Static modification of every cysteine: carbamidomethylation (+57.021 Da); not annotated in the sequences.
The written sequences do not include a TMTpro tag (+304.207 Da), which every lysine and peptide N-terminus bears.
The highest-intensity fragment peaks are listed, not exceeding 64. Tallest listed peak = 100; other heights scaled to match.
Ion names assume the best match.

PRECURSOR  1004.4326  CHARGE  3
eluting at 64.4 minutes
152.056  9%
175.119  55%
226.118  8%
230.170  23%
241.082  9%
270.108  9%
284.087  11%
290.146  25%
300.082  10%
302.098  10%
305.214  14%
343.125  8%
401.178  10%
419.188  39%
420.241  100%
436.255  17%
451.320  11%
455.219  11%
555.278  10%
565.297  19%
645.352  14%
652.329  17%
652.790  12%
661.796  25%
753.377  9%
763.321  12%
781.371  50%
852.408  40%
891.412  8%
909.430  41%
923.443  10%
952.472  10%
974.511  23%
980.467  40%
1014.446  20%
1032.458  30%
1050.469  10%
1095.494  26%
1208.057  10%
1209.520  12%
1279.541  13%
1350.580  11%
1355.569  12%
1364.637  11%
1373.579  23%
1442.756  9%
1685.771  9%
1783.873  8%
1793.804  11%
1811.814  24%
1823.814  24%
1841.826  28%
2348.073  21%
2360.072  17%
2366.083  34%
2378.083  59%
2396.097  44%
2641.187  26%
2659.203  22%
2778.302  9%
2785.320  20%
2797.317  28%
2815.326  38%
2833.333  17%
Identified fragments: 420.241 -> b1, 175.119 -> y1, 419.188 -> y3, 1032.458 -> y9-H3PO4, 290.146 -> y2, 1373.579 -> y12-H3PO4, 974.511 -> b6, 645.352 -> b3, 305.214 -> whole tag, 763.321 -> y6, 555.278 -> int. PQTLD, 401.178 -> y3-H2O, 1442.756 -> b11-H3PO4, 1685.771 -> y15-H3PO4, 1783.873 -> b14-H3PO4
Likeliest peptide: DPQTLDS[Phospho]SVGRPEDS[Phospho]SLTQDEDR (very weak, 30%); else DPQTLDS[Phospho]SVGRPEDSS[Phospho]LTQDEDR (very weak, 25%); else DPQTLDSS[Phospho]VGRPEDS[Phospho]SLTQDEDR (very weak, 15%); else DPQTLDSS[Phospho]VGRPEDSS[Phospho]LTQDEDR (very weak, 15%)
Same sequence; the site is what is uncertain.
Species: Mus musculus

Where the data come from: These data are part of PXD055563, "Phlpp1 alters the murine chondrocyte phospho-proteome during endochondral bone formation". The sample originates from Mus musculus. Conditions of this sample: material: chondrocytes; extract: phosphopeptide enriched (Fe-NTA); fraction: 10. Proteins were digested with trypsin. Instrument of acquisition: Orbitrap Fusion Lumos.